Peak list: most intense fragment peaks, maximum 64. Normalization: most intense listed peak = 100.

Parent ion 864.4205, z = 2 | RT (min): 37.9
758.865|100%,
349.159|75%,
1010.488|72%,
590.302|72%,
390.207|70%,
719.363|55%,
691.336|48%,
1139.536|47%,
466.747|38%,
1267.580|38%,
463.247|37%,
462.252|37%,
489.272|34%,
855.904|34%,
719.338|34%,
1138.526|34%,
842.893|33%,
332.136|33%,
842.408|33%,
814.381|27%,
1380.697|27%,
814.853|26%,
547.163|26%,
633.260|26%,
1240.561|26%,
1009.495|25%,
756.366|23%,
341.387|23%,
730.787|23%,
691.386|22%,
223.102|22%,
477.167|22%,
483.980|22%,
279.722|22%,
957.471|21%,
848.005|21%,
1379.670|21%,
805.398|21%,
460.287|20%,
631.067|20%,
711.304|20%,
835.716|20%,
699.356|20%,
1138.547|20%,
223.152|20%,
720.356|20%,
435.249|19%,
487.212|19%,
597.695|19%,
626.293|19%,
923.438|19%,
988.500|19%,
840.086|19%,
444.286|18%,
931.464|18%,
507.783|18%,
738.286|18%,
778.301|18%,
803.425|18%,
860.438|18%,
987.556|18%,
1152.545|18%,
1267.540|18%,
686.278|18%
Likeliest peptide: [Carbamidomethyl]-PGHLQEGFGC[Carbamidomethyl]VVTNR [0.40]; PGH[Carbamidomethyl]LQEGFGC[Carbamidomethyl]VVTNR [0.15]
The site of the modification is ambiguous.
Annotated peaks (top candidate): {"349.159": "b3", "390.207": "y3", "462.252": "b4", "489.272": "y4", "590.302": "b5", "719.338": "b6", "758.865": "y13²⁺", "805.398": "y7", "855.904": "precursor-NH3²⁺", "923.438": "b8", "1009.495": "y9", "1138.526": "y10", "1139.536": "y10+i", "1379.670": "y12"}

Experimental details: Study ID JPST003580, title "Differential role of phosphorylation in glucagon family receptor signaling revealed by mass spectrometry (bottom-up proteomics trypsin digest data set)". In terms of species, the sample is from Homo sapiens. FreeStyle 293-F lysates; anti-FLAG (or streptavidin) enrichment on AssayMap Bravo; reduction, alkylation, trypsin/Lys-C digest; nanoElute C18 80 min gradient on timsTOF Pro, DDA-PASEF and DIA-PASEF; Mascot search and Skyline quantification. Experimental condition: strain: FreeStyle 293-F; material: cells; treatment: biotinylated GCGR agonist; dose: 1 µM; time: 10 min. Proteins were subjected to digestion with trypsin.